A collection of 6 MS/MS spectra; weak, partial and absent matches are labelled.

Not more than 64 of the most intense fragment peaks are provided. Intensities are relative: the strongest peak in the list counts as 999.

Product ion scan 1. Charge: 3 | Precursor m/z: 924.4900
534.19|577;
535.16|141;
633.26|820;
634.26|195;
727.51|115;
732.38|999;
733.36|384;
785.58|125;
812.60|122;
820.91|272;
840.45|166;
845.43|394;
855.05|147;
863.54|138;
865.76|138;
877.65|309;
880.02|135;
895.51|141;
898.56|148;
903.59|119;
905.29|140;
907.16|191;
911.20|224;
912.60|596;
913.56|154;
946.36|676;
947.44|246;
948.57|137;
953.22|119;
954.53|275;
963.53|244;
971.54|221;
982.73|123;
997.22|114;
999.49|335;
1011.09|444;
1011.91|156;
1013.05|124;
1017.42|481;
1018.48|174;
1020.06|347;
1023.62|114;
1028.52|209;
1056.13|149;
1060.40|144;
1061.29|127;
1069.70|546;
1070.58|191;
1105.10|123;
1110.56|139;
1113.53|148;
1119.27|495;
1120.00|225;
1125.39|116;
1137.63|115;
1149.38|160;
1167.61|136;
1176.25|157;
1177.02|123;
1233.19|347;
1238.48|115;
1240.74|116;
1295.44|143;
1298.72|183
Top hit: SGKPLMIIAEDIEGDALATLVVNNMR via the M+1 peak
P(correct): 0.99
Backbone bonds with an ion: 11 of 25
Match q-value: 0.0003
Protein's organism: Bemisia tabaci
Observed mass: 2770.448 Da (M+1 peak)
Peaks accounted for: y4+ (534.19); y4+ M+1 (535.16); y5+ (633.26); y5+ M+1 (634.26); y6+ (732.38); y6+ M+1 (733.36); b15++ (785.58); b16++ (820.91); b8+ (840.45); y7+ (845.43); b17++ (877.65); y8+ (946.36); y8+ M+1 (947.44); b19++ (963.53); b20-H2O++ (1011.09); y9+ (1017.42); y9+ M+1 (1018.48); b20++ (1020.06); b21++ (1069.70); y10-NH3+ (1113.53); b22++ (1119.27); b23++ (1176.25); b24++ (1233.19); b25++ or y12-H2O+ (1298.72)

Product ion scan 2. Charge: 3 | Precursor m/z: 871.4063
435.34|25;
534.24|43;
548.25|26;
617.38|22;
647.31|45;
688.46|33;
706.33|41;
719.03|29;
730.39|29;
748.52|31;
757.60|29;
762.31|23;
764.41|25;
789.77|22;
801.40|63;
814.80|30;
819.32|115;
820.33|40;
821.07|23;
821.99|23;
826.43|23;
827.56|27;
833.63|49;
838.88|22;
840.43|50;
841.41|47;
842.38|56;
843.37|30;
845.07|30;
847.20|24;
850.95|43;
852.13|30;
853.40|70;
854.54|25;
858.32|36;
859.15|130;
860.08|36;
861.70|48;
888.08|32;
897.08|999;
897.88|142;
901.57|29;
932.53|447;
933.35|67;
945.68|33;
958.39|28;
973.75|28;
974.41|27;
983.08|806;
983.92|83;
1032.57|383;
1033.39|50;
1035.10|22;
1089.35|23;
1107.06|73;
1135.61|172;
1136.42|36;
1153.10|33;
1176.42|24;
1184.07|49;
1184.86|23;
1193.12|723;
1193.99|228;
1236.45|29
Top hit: IIDGC(+45.99)VTAGPSDSLFMGHSTVWSGK via the M+1 peak
P(correct): 0.99
Backbone bonds with an ion: 12 of 24
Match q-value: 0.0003
Protein's organism: Bemisia tabaci
Observed mass: 2611.197 Da (M+1 peak)
Peaks accounted for: b5+ (548.25); b6+ (647.31); y13++ (719.03); y7+ (764.41); b8-H2O+ (801.40); b8+ (819.32); b8+ M+1 (820.33); y17++ (897.08); y8+ (901.57); y18++ (932.53); y9+ (958.39); y19++ (983.08); y20++ (1032.57); y21++ (1107.06); y22++ (1135.61); y23++ (1193.12); y11+ (1236.45)

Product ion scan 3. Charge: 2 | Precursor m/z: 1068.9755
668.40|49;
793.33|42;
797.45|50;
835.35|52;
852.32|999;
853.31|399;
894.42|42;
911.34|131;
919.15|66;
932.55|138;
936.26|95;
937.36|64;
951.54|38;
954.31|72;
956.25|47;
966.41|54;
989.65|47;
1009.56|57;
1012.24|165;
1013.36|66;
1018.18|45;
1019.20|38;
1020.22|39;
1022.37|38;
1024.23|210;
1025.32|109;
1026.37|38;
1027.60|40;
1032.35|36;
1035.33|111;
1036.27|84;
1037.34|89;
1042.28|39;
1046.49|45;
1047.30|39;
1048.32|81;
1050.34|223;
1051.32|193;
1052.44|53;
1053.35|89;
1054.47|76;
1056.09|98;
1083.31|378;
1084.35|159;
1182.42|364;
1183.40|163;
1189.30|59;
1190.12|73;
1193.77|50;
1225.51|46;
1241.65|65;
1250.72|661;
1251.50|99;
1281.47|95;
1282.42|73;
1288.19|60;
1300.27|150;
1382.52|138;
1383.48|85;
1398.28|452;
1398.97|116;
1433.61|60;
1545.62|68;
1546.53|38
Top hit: TDENMYTVVATNEFGESTK via the M+1 peak
P(correct): 0.99
Backbone bonds with an ion: 7 of 18
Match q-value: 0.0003
Protein's organism: Bemisia tabaci
Observed mass: 2135.936 Da (M+1 peak)
Peaks accounted for: y8+ (911.34); b8-H2O+ (936.26); b8+ (954.31); y9+ (1012.24); y9+ M+1 (1013.36); b9-H2O+ (1035.33); b9+ (1053.35); b9+ M+1 (1054.47); y10+ (1083.31); y10+ M+1 (1084.35); y11+ (1182.42); y11+ M+1 (1183.40); b11+ (1225.51); y12+ (1281.47); y12+ M+1 (1282.42); y13+ (1382.52); y13+ M+1 (1383.48); y14+ (1545.62); y14+ M+1 (1546.53)

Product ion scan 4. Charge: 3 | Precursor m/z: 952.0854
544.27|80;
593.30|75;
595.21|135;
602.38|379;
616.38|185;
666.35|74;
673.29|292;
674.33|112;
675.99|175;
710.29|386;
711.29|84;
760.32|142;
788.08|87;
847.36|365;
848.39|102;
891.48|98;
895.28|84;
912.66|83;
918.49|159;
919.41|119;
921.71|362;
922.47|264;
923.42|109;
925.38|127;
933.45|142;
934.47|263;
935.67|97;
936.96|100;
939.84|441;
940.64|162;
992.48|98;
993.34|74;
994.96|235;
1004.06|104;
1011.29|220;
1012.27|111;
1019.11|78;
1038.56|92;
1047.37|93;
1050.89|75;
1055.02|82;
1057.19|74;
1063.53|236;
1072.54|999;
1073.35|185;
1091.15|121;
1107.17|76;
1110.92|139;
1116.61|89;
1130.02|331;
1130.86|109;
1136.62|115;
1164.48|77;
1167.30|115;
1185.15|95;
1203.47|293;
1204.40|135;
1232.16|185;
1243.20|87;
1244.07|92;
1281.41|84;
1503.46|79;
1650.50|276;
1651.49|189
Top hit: GAFGDFDPGFGSGFGSFPSTASSGPGASER via the M+1 peak
P(correct): 0.90
Backbone bonds with an ion: 11 of 29
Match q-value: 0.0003
Protein's organism: Bemisia tabaci
Observed mass: 2853.234 Da (M+1 peak)
Peaks accounted for: y13-H2O++ (593.30); b6+ (595.21); y13++ (602.38); y6+ (616.38); y7+ (673.29); y7+ M+1 (674.33); y14++ (675.99); b7+ (710.29); b7+ M+1 (711.29); y8+ (760.32); y9+ (847.36); y9+ M+1 (848.39); y10+ (918.49); y10+ M+1 (919.41); y20++ (921.71); b21++ (1004.06); b10+ (1011.29); b10+ M+1 (1012.27); b22-H2O++ (1038.56); b22++ (1047.37); y23++ (1072.54); b23++ (1091.15); y24++ (1130.02); y13+ or y25++ (1203.47); b27++ (1232.16); b16+ (1503.46); b17+ (1650.50); b17+ M+1 (1651.49)

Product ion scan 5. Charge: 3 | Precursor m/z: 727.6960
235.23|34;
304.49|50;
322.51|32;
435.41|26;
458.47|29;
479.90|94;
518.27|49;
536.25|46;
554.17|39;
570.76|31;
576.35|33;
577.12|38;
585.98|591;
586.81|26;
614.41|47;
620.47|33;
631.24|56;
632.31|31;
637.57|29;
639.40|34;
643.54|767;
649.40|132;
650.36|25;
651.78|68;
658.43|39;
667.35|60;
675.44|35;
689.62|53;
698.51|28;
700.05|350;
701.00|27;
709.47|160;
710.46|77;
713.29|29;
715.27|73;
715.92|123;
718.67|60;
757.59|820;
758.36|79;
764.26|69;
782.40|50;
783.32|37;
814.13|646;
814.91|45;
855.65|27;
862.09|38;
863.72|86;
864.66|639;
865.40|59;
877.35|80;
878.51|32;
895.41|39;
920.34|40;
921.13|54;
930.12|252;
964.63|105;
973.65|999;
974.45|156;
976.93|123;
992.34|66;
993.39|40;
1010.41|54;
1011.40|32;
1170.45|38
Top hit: SFSMTLDIDPDYHSIIIGR via the M+1 peak
P(correct): 0.99
Backbone bonds with an ion: 11 of 18
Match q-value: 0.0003
Protein's organism: Bemisia tabaci
Observed mass: 2180.066 Da (M+1 peak)
Peaks accounted for: b2+ (235.23); y4+ (458.47); y8++ (479.90); b5-H2O+ (536.25); y10++ (585.98); y11++ (643.54); b6-H2O+ or y17+++ (649.40); y6+ (658.43); b6+ (667.35); y12++ (700.05); y13++ (757.59); b7+ (782.40); y14++ (814.13); b15++ (862.09); y15++ (864.66); b8-H2O+ (877.35); b8-H2O+ M+1 (878.51); b8+ (895.41); y16++ (930.12); y17-H2O++ (964.63); y17++ (973.65); b9+ (1010.41); b9+ M+1 (1011.40)

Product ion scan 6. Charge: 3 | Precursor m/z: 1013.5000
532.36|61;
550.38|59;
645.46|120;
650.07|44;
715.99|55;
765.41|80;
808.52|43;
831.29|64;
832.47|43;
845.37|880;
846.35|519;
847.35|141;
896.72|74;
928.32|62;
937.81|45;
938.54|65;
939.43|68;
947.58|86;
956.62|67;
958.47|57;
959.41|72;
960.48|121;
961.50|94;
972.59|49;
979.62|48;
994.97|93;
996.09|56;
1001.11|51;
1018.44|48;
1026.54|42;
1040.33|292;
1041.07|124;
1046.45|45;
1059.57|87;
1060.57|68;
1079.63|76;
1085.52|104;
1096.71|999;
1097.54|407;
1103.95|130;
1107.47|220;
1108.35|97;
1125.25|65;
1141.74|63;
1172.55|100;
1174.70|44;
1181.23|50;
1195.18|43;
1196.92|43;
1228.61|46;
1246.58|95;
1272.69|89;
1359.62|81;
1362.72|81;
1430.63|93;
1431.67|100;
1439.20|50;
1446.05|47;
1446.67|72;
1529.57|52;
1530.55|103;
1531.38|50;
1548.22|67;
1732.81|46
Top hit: AIFEALDAEM(+15.99)PLIVC(+45.99)ITEGIPQQ(+0.98)DMVK via the M+1 peak
P(correct): 0.40
Runners-up: AIFEALDAEM(+15.99)PLIVC(+45.99)ITEGIPQ(+0.98)QDMVK via the M+1 peak (0.40); AIFEALDAEM(+15.99)PLIVC(+45.99)ITEGIPQQDMVK via the M+2 peak (0.10)
The 1 Da shift has two readings: isotope or deamidation.
Observed mass: 3037.478 Da (M+1 peak)
Peaks accounted for for the leading candidate: b5+ (532.36); b6+ (645.46); b13++ (715.99); b14++ (765.41); y7+ (846.35); y7+ M+1 (847.35); y8+ (959.41); b9+ (960.48); b9+ M+1 (961.50); b19++ (1040.33); b20++ (1096.71); y19++ (1103.95); b10+ (1107.47); b10+ M+1 (1108.35); y11-H2O+ (1228.61); y11+ (1246.58); y12+ (1359.62); b13+ (1430.63); b13+ M+1 (1431.67)

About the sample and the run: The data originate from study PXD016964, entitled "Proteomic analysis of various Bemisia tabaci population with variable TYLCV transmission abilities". Biological source: Bemisia tabaci. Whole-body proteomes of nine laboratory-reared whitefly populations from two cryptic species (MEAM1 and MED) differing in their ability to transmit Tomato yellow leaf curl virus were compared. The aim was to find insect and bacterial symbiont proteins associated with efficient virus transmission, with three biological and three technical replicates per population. Conditions of this sample: material: whole adult insects; medium: cotton seedlings. For digestion, trypsin was used. The spectra were recorded on LTQ Orbitrap Velos. Fragment masses are of low resolution, good to about 0.5 m/z.